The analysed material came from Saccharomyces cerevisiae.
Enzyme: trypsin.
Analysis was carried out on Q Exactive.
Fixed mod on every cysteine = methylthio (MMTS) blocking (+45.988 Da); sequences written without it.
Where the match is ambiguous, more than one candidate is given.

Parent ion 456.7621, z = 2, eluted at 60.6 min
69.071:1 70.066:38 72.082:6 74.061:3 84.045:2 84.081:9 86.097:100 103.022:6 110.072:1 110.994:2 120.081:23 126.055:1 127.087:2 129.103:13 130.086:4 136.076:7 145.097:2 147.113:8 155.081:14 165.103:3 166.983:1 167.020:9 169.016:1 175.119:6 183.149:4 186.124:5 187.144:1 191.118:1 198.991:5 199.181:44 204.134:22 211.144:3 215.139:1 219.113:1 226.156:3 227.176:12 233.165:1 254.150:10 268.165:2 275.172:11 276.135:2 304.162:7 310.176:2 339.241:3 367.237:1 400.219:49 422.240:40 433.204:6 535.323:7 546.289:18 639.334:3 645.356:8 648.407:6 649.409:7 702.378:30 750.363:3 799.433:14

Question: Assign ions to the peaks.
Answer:
  175.119 y1
  304.162 y2
  433.204 y3
  546.289 y4
  645.356 y5
  702.378 y6
  799.433 y7
  400.219 y7 2+
  211.144 b2
  268.165 b3
  367.237 b4
  183.149 a2
  339.241 a4
  127.087 PG-CO internal
  155.081 PG internal
  254.150 PGV internal
  70.066 imm. P
  72.082 imm. V
  84.045 imm. E-H2O
  86.097 imm. L/I

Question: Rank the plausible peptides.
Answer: {"IPGVIEER": "high"}